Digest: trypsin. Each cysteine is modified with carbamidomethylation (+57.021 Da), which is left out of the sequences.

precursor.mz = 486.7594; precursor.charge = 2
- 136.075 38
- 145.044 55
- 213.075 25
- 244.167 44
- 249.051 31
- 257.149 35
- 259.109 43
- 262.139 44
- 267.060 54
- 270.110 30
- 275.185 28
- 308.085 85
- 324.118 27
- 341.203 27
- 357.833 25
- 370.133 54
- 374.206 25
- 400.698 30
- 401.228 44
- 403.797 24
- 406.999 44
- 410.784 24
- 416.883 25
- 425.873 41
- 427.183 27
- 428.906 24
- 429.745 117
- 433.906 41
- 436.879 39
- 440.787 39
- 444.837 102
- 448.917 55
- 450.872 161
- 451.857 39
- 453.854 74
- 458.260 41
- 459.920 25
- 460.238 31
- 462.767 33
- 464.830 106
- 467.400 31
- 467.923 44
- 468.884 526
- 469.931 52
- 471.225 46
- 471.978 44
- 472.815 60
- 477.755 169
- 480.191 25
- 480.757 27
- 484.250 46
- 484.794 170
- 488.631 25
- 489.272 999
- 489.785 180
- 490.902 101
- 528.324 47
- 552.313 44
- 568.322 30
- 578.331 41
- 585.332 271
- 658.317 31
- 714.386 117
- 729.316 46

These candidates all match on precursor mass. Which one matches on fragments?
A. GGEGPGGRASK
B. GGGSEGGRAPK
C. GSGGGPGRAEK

Choice B, GGGSEGGRAPK.

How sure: 0.99
What each peak is: 585.332 y6, 477.755 precursor-H2O++, 714.386 y7, 370.133 b5-H2O, 528.324 y5, 729.316 b9, 244.167 y2, 401.228 y8++, 259.109 b4, 568.322 y6-NH3